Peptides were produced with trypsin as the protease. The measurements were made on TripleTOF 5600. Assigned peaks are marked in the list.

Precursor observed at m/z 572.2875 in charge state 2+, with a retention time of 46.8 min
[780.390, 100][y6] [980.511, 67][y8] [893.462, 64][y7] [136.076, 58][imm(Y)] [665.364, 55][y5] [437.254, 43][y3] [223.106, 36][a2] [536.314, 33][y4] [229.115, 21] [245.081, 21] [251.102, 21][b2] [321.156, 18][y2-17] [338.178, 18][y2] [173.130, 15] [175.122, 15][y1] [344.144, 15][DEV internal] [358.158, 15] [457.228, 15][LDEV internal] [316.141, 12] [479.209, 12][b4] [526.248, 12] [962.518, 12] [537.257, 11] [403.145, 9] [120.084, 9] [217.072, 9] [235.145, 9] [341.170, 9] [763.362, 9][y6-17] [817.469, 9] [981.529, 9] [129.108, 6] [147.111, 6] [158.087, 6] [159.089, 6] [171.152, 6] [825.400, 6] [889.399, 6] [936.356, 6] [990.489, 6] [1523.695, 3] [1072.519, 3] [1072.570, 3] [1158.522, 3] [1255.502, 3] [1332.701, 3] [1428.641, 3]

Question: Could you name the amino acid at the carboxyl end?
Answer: Arginine, written R.

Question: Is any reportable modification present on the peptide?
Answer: No, none.

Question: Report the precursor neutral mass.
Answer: Evaluating 2 × (m/z − 1.00728) gives 1142.560 Da.

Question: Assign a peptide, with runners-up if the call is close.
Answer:
1. YSLDEVVYR	99%

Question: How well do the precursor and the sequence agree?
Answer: Compared with the calculated m/z (572.2877), the error amounts to -0.3 ppm.

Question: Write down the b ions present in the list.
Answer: b2 and b4.

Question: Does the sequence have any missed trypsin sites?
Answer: It has none.